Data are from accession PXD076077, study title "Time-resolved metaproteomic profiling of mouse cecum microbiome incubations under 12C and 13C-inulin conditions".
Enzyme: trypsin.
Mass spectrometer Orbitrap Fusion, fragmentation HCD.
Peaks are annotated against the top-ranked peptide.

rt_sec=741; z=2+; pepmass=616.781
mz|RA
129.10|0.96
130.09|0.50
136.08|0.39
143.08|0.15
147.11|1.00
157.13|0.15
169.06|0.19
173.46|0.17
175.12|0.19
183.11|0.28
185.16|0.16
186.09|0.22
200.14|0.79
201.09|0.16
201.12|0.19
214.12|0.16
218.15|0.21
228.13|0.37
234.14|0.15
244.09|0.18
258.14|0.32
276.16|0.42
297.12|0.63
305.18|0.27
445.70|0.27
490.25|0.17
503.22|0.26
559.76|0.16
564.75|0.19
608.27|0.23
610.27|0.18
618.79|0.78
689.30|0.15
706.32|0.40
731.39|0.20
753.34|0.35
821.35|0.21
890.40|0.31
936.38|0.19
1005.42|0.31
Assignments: y1 = 147.11, y2 = 218.15, y3 = 305.18, y7 = 753.34, y8 = 890.40, y8^2+ = 445.70, y9 = 1005.42, y9^2+ = 503.22, y10^2+ = 559.76, b2 = 228.13, y1-H2O = 129.10, y1-NH3 = 130.09, y2-NH3 = 201.12, a2 = 200.14, precursor-NH3^2+ = 608.27
Suggested sequence: NLDHGDFESAK
Est. probability: 99%
PTMs: none
Chemical formula: C52H77N15O20
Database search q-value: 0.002
Measured neutral mass: 1231.547 Da
Specificity: one end was not made by the enzyme
Order not fixed by the main ion series: G5-E8